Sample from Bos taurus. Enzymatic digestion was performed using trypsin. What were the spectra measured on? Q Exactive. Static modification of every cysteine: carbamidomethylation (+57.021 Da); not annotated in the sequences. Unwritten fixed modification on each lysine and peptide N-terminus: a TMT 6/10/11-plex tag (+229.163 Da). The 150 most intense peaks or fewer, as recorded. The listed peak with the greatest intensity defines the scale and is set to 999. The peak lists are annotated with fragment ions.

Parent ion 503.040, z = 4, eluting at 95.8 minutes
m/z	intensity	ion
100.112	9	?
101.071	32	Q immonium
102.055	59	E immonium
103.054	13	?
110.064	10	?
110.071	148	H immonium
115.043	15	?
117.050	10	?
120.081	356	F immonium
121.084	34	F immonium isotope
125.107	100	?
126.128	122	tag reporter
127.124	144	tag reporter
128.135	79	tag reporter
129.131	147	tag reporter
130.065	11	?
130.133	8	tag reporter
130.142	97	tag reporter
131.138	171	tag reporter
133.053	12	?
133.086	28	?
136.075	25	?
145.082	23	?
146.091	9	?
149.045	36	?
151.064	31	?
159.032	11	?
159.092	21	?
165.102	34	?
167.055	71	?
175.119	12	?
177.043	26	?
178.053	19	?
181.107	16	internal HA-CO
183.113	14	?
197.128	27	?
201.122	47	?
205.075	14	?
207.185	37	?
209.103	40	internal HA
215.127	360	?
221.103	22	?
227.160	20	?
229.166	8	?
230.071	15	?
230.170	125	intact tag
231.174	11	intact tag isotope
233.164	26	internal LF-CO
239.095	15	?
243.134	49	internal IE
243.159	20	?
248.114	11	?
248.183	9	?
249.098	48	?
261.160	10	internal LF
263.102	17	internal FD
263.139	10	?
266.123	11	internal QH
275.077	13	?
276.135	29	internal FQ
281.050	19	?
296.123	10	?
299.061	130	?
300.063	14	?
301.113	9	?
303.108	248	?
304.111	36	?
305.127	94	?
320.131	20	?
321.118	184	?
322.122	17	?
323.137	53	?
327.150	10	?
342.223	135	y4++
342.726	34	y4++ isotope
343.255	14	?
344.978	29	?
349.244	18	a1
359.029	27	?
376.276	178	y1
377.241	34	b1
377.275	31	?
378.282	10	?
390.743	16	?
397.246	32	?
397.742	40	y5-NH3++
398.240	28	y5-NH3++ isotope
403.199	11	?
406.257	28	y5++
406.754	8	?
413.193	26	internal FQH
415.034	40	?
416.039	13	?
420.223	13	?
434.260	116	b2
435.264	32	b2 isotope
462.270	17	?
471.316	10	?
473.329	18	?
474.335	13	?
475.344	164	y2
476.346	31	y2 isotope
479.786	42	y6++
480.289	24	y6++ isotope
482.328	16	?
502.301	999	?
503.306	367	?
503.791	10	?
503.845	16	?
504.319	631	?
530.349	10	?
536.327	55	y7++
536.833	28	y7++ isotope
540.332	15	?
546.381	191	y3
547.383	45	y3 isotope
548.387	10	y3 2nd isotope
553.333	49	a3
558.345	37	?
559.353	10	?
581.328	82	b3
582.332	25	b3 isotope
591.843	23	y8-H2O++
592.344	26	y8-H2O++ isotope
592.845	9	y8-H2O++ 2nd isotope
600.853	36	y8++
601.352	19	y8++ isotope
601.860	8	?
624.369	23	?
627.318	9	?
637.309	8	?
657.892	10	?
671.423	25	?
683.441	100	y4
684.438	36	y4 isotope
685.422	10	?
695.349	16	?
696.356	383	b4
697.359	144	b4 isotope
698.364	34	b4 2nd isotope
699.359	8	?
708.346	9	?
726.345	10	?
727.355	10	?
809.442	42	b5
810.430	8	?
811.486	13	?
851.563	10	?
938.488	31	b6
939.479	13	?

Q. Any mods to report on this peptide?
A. None.

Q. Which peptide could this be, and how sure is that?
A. FGFDIELFQHAVK
Probability: 0.90

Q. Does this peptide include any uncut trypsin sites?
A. None were missed.

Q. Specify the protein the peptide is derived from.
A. Protein HP-25 homolog 2 (Q2KIU3), residues 134 to 146; it is shared, with other genes numbering 2.

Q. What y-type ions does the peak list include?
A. y1, y2, y3, y4, y5, y6, y7 and y8.